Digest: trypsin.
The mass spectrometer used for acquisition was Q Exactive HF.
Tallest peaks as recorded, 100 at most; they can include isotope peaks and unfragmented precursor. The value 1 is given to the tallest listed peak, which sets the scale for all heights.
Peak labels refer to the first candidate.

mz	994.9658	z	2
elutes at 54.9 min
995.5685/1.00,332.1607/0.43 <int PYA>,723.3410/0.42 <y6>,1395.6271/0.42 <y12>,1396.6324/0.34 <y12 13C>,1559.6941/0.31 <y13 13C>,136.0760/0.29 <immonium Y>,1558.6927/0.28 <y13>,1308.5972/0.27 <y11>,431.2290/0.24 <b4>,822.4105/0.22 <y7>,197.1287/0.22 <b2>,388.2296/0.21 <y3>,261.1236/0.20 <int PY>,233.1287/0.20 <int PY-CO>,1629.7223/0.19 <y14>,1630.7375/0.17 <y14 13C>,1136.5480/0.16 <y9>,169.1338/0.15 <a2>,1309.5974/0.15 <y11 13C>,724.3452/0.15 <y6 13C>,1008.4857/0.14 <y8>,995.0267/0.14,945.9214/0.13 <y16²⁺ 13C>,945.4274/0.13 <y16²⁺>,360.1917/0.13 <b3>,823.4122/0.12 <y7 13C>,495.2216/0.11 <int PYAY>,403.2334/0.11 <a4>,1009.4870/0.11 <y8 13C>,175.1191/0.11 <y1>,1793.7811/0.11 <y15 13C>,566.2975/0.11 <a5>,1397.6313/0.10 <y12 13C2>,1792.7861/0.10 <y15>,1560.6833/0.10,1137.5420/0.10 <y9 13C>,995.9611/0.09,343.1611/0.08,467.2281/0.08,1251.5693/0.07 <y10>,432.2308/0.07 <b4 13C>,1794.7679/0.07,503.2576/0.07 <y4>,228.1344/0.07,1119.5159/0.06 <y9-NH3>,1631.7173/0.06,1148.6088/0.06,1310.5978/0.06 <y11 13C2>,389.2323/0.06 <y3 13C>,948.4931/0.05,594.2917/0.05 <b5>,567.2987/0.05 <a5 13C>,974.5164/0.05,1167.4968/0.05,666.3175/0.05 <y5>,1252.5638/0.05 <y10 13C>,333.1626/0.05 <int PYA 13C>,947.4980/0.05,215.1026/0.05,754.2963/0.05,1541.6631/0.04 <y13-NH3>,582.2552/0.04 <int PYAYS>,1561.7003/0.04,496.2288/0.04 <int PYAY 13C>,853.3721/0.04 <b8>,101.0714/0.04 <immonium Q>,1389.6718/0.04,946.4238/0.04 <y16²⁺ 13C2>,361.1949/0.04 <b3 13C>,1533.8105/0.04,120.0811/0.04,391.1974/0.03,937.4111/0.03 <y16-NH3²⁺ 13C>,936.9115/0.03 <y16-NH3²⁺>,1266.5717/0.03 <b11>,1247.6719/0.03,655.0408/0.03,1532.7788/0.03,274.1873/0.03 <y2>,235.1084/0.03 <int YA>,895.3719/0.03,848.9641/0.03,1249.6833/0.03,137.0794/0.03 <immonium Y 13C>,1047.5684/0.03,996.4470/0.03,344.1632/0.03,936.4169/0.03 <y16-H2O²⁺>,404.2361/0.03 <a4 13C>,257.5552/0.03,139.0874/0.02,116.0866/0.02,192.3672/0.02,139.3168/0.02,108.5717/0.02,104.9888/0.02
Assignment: VPYAYSGDQWVGYDNVR
Estimated confidence: almost certain
PTMs: none | Chemical formula: C91H125N23O28 | Monoisotopic mass: 1987.9064 Da | Mass error: +5.3 ppm | Explained intensity: 75% | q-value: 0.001 | Measured neutral mass: 1987.917 Da | Residues the ladder does not order: none